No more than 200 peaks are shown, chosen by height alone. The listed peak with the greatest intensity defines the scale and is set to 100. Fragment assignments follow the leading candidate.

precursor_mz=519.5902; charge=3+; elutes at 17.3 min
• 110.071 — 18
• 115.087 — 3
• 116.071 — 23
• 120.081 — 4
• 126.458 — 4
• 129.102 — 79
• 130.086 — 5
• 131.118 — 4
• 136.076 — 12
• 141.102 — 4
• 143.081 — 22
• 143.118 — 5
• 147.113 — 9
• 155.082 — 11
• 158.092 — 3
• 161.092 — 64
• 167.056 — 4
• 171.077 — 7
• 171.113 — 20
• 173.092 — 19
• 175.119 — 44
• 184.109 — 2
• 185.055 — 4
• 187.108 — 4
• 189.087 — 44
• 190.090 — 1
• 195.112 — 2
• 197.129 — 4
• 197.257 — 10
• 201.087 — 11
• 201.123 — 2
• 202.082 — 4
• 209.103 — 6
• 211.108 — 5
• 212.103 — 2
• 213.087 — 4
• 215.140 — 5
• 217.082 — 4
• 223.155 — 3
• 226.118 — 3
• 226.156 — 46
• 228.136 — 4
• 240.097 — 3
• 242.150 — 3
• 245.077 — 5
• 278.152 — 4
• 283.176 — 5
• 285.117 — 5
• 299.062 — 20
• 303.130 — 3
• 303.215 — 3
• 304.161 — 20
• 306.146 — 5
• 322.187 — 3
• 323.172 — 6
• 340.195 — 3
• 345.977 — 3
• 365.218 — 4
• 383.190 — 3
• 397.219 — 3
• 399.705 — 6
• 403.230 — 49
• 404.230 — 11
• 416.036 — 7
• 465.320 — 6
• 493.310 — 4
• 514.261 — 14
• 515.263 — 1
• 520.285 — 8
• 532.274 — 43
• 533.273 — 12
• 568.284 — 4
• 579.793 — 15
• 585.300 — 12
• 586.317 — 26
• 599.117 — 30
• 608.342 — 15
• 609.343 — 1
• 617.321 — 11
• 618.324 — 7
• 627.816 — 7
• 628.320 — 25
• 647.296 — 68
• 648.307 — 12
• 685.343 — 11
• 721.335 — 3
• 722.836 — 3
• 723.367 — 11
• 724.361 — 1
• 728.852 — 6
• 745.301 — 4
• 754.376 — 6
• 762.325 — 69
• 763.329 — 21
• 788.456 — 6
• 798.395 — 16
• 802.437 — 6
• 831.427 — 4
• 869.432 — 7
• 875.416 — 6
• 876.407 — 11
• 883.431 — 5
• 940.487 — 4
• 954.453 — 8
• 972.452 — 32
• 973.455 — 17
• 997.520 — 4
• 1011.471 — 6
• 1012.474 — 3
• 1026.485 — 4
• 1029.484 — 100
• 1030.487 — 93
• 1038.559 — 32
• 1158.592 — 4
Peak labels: 175.119 -> y(1) +R, 304.161 -> y(2) +E, 403.230 -> y(3) +V, 532.274 -> y(4) +E, 647.296 -> y(5) +D, 762.325 -> y(6) +D, 875.416 -> y(7) +L, 1029.484 -> y(9) +GP, 627.816 -> y(11) 2+ +PK, 189.087 -> b(2) +TS, 303.130 -> b(3) +N, 585.300 -> b(6) +PKG, 158.092 -> y(1)-NH3, 514.261 -> y(4)-H2O, 745.301 -> y(6)-NH3, 954.453 -> y(8)-H2O, 1011.471 -> y(9)-H2O, 171.077 -> b(2)-H2O, 285.117 -> b(3)-H2O, 161.092 -> a(2), 155.082 -> internal GP, 184.109 -> internal NP-CO, 202.082 -> internal SN, 212.103 -> internal NP, 217.082 -> internal DE-CO, 226.156 -> internal PK, 245.077 -> internal DE, 283.176 -> internal PKG, 340.195 -> internal NPK, 383.190 -> internal GPLD, 397.219 -> internal NPKG, 493.310 -> internal PKGPL, 608.342 -> internal PKGPLD, 190.090 -> b(2) 13C, 404.230 -> y(3) 13C, 515.263 -> y(4)-H2O 13C, 533.273 -> y(4) 13C, 609.343 -> internal PKGPLD 13C, 763.329 -> y(6) 13C, 1012.474 -> y(9)-H2O 13C, 1030.487 -> y(9) 13C
Interpretation: TSNPKGPLDDEVER
Assignment confidence: confident, 99%
Modifications: none
Calculated monoisotopic mass: 1555.7478 Da
Mass error: +0.6 ppm
Backbone bonds with an ion: 11 of 13
Peptide ends: one end was not made by the enzyme
Order taken from the database: T1-S2, P4-K5

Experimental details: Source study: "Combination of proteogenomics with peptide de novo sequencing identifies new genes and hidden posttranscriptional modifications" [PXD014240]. Sample species: Sordaria macrospora. Sample details: strain: R19027 (wild type); genotype: wild type; genome: PRJNA391581; material: mycelium; time: 7 days; medium: BMM liquid medium; method: trypsin digestion, pH 8. The proteins underwent trypsin digestion.